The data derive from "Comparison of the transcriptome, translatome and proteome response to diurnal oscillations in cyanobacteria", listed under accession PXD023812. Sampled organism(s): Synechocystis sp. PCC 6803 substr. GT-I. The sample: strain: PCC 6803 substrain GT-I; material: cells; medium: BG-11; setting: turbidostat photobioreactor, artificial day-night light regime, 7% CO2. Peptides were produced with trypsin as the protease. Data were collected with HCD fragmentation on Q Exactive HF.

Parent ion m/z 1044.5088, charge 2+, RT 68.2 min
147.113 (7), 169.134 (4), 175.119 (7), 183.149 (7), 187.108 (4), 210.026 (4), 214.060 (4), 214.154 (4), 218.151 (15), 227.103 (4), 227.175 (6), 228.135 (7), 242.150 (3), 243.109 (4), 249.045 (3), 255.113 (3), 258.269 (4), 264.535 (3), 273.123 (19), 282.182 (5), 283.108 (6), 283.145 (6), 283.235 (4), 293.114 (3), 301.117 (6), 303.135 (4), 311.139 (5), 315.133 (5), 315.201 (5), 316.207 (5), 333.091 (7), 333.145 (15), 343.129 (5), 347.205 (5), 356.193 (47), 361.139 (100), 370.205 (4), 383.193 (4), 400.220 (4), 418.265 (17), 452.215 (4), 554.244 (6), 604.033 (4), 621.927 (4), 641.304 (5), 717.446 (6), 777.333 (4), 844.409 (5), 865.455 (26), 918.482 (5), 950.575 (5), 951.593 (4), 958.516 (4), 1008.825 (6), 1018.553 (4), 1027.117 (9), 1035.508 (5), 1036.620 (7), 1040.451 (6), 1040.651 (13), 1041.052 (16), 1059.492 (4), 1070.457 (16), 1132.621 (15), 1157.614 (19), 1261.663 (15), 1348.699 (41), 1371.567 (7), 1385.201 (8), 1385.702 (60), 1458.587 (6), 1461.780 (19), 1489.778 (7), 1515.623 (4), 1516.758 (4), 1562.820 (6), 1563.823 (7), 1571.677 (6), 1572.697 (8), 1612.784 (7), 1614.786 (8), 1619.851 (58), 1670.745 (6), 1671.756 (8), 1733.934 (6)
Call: C(pyrocam)RDLLNAEDWDSLVSLAK (35%); else something unlisted (65%)
Measured neutral mass: 2087.003 Da
Fragment assignments:
ion	m/z
y1	147.113
y2	218.151
y4	418.265
b5	641.304
y7	717.446
b13-H2O++	777.333
y9	1018.553
p-H2O++	1035.508
b9	1070.457
b11	1371.567
b12	1458.587
b13	1571.677
b14	1670.745
b14 13C	1671.756